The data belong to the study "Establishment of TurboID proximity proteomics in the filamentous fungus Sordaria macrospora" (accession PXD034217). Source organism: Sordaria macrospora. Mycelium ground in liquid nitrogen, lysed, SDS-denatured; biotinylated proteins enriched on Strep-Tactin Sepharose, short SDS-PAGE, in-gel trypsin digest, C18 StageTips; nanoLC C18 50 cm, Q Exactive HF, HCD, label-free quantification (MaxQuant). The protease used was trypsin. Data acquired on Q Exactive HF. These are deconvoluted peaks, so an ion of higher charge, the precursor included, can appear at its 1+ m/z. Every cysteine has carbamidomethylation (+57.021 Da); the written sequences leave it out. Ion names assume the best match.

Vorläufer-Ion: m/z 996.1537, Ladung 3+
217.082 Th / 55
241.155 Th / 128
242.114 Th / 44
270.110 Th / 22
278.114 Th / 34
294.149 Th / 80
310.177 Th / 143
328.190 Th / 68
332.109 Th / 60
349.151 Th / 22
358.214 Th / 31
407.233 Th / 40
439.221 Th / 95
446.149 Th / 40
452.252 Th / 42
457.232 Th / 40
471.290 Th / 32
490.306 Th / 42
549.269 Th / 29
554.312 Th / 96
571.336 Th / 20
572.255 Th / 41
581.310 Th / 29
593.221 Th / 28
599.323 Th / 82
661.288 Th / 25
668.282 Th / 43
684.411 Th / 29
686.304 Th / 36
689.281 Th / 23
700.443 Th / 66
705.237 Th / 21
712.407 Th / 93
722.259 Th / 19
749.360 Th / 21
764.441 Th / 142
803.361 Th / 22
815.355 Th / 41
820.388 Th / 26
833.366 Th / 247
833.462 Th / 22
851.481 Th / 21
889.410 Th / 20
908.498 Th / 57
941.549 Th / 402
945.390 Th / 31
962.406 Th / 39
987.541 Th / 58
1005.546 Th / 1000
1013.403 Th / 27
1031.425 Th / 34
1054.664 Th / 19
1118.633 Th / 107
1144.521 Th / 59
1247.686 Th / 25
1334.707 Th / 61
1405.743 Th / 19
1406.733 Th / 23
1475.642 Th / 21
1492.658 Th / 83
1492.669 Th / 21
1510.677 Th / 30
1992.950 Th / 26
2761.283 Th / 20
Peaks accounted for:
m/z 294.149: y2
m/z 407.233: y3
m/z 554.312: y4
m/z 764.441: y6
m/z 851.481: y7
m/z 908.498: y8
m/z 1005.546: y9
m/z 1118.633: y10
m/z 1247.686: y11
m/z 1334.707: y12
m/z 1405.743: y13
m/z 241.155: b2
m/z 328.190: b3
m/z 457.232: b4
m/z 572.255: b5
m/z 686.304: b6
m/z 833.366: b7
m/z 962.406: b8
m/z 1510.677: b13
m/z 490.306: y4-CH4SO
m/z 700.443: y6-CH4SO
m/z 833.462: y7-H2O
m/z 941.549: y9-CH4SO
m/z 987.541: y9-H2O
m/z 310.177: b3-H2O
m/z 439.221: b4-H2O
m/z 668.282: b6-H2O
m/z 815.355: b7-H2O
m/z 945.390: b8-NH3
m/z 1031.425: b9-H2O
m/z 1144.521: b10-H2O
m/z 1492.658: b13-H2O
m/z 217.082: SE internal
m/z 242.114: PGS internal
m/z 278.114: YN internal
m/z 332.109: SED internal
m/z 349.151: YNA internal
m/z 358.214: PIF internal
m/z 452.252: PGSPI internal
m/z 599.323: PGSPIF internal
Peptide: [Formyl]-VLSEDNFESLYNAAASEIPGSPIFIM[Oxidation]K
Estimated confidence: 0.90
Other possibilities: none in contention
Modifications: formylation on the N-terminus and oxidation on M26
Chemical formula: C134H204N30O45S
Error: +2.5 ppm
Intensity explained: 85%
Backbone bonds with an ion: 19 of 26
Organism: Sordaria macrospora
Precursor neutral mass: 2985.439 Da